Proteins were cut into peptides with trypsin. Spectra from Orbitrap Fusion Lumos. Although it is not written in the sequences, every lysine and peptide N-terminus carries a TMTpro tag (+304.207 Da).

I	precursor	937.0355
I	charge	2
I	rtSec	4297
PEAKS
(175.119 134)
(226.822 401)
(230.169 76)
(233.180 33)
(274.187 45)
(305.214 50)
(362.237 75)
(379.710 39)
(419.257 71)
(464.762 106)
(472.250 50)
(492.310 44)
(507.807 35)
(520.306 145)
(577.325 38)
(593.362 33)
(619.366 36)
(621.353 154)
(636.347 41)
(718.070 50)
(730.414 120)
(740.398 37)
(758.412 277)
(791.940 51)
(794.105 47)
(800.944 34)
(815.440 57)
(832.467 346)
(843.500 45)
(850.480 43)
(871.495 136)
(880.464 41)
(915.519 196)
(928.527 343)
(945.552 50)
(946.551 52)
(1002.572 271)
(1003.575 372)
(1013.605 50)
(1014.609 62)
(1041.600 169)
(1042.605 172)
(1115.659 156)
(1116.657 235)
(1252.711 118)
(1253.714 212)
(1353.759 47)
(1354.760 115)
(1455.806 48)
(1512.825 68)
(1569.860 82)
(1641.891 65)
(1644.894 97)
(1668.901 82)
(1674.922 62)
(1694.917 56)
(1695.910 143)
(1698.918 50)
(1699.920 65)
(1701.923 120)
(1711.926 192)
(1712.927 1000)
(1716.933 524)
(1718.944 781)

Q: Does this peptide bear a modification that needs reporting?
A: No, none to report.

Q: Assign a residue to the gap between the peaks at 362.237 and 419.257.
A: The step is 57.020; glycine (G) has residue mass 57.021 and matches it.

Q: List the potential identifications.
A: GGTTHLGLPVFNTVR, 0.99

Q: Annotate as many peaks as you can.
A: y1 = 175.119, y2 = 274.187, tag ion = 305.214, b1 = 362.237, b2 = 419.257, b7^2 = 464.762, y4-17 = 472.250, a3 = 492.310, b3 = 520.306, a4 = 593.362, b10^2 = 619.366, b4 = 621.353, y5 = 636.347, a5 = 730.414, b5-18 = 740.398, b5 = 758.412, y7-17 = 815.440, y7 = 832.467, a6 = 843.500, b6 = 871.495, y8 = 945.552, y8 M+1 = 946.551, y9 = 1002.572, a8 = 1013.605, a8 M+1 = 1014.609, b8 = 1041.600, b8 M+1 = 1042.605, y10 = 1115.659, y11 = 1252.711, y12 = 1353.759

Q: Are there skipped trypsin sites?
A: There are none.

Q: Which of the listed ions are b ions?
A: b1, b2, b3, b4, b5, b6, b7, b8 and b10.

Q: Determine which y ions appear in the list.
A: y1, y2, y5, y7, y8, y9, y10, y11 and y12.

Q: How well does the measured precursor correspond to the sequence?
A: Against the calculated m/z of 937.0344, the error is +1.2 ppm.